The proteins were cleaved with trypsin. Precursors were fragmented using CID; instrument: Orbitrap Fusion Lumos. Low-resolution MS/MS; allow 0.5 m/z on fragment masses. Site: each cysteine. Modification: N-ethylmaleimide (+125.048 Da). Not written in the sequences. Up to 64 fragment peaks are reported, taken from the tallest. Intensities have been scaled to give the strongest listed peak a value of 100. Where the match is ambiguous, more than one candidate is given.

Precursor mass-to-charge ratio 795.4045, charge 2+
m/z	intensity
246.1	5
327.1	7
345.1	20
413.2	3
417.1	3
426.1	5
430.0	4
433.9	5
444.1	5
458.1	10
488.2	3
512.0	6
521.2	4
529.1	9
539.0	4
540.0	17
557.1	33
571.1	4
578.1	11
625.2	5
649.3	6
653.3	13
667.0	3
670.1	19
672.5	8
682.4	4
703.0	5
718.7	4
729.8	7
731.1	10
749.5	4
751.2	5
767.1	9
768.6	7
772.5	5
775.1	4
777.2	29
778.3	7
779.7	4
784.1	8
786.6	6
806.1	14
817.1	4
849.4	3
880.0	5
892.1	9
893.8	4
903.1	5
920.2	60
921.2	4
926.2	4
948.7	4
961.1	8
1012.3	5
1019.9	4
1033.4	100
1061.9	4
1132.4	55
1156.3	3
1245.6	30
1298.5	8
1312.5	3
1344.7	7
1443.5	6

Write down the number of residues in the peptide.
Length: 14 residues.

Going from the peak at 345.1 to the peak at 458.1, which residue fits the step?
A difference of 113.0 is observed; it matches leucine or isoleucine (L/I), residue mass 113.1.

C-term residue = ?
Lysine [K].

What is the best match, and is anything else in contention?
1) MNVLVINCGSSSLK | confident

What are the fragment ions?
- y4, 433.9
- y5, 521.2
- y6, 578.1
- y7, 806.1
- y8, 920.2
- y9, 1033.4
- y10, 1132.4
- y11, 1245.6
- y12, 1344.7
- y12++, 672.5
- y13++, 729.8
- b2, 246.1
- b3, 345.1
- b4, 458.1
- b5, 557.1
- b6, 670.1
- b7, 784.1
- b8, 1012.3
- b10, 1156.3
- b13, 1443.5
- y4-NH3, 417.1
- b3-H2O, 327.1
- b5-H2O, 539.0
- b5-NH3, 540.0
- b6-NH3, 653.3
- b7-NH3, 767.1
- b12-H2O, 1312.5
- a4, 430.0
- a5, 529.1
- y8 iso1, 921.2

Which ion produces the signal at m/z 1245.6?
The peak at m/z 1245.6 is the ion y11, which here means the last 11 residues (LVINCGSSSLK), charge 1+.

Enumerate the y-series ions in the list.
y4, y5, y6, y7, y8, y9, y10, y11, y12 and y13.

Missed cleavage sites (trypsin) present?
None present.